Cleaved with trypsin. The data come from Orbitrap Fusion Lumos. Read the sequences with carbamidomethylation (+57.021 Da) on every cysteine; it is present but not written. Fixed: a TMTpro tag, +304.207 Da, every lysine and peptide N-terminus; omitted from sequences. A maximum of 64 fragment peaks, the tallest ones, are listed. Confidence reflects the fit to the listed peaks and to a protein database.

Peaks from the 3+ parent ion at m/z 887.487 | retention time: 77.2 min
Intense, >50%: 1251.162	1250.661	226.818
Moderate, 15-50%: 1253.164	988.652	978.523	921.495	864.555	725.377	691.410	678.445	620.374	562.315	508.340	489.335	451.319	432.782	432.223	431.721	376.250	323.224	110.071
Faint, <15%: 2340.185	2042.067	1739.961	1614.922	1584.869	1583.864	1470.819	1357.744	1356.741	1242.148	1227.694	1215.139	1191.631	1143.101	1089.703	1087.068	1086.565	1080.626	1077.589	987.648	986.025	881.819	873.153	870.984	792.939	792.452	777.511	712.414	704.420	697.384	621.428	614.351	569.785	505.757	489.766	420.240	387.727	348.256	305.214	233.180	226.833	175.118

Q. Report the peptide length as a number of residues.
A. 19 residues.

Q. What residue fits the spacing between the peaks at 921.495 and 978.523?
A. Gap: 57.028 | Match: glycine (G) | Residue mass: 57.021

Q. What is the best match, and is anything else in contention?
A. ALMATEGVNIEFTDSGIKR (prob. 99%)

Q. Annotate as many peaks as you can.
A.
ion	m/z
b1	376.250
y5++	432.782
b2	489.335
b3	620.374
b7	978.523
b4	691.410
y5	864.555
b6	921.495
y9 isotope	1357.744
y9	1356.741
y8++	614.351
b5	792.452
b8	1077.589
y7	1080.626
cleaved tag	305.214
y8	1227.694
y11 isotope	1584.869
y1	175.118
y17++ isotope	1087.068
a1	348.256
p-NH3+++	881.819
y13	1739.961
y18++	1143.101
y11	1583.864
b9	1191.631
y17++	1086.565

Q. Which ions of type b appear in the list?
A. b1, b2, b3, b4, b5, b6, b7, b8 and b9.

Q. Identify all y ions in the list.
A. y1, y5, y7, y8, y9, y11, y13, y17 and y18.

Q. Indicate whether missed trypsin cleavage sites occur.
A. missed=1; after K18.